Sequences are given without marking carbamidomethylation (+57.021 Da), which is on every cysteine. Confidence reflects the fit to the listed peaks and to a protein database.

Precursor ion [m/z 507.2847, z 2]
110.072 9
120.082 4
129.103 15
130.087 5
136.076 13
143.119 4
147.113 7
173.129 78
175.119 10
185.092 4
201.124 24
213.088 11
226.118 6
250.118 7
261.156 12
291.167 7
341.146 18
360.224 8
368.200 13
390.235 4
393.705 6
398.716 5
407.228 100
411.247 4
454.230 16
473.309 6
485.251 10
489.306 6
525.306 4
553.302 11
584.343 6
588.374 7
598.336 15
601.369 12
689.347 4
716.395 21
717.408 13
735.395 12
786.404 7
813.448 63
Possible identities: {"SLPDQLVNK": 0.99}
Chemical formula: C44H76N12O15 | Calculated mass: 1012.5553 Da | Error: -0.5 ppm | Matched intensity: 72% | Bond coverage: 7 of 8 | Residues the ladder does not order: S1-L2
Ion assignments:
- 407.228: y7^2
- 173.129: a2
- 813.448: y7
- 201.124: b2
- 716.395: y6
- 341.146: PDQ internal
- 454.230: LPDQ internal
- 129.103: y1-H2O
- 261.156: y2
- 601.369: y5
- 553.302: PDQLV internal
- 213.088: PD internal
- 360.224: y3
- 147.113: y1
- 473.309: y4
- 584.343: y5-NH3
- 130.087: y1-NH3
- 398.716: y7-NH3^2
- 185.092: PD-CO internal

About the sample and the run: Source species: Homo sapiens. The technique used to fragment the peptides was HCD.